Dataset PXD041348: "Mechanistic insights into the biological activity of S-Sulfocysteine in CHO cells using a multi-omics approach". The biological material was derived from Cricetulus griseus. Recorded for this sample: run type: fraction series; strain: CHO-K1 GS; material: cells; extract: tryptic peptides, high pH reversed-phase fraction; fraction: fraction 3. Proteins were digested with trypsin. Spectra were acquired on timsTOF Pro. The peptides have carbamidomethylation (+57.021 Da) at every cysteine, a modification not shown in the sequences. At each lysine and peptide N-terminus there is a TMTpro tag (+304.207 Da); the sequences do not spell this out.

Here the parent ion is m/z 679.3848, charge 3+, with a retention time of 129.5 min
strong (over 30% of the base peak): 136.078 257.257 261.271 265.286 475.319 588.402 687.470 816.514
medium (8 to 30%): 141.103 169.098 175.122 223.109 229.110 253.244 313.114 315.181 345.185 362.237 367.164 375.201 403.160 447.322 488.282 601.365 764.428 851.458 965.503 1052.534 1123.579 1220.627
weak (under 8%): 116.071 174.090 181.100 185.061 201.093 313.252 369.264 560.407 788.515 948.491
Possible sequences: {"GLLVEPASNSYLLAER": "99%"}
Mods: only the fixed ones | Molecular formula: C85[13C]7H151N21[15N]2O28 | Precursor mass error: +2.5 ppm | Matched intensity: 61% | Bond coverage: 13 of 15 | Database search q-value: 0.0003 | Protein match: Protein-glutamine gamma-glutamyltransferase 2 (Tgm2, G3GXZ0) | Location: 564-579 | Observed mass: 2035.133 Da | Stretches of unproven order: A14-R16
Marked peaks:
y3	375.201
y4	488.282
y5	601.365
y6	764.428
y7	851.458
y8	965.503
y9	1052.534
y10	1123.579
y11	1220.627
b1	362.237
b2	475.319
b3	588.402
b4	687.470
b5	816.514
a2	447.322
a3	560.407
a5	788.515
int PA-CO	141.103
int PA	169.098
imm Y	136.078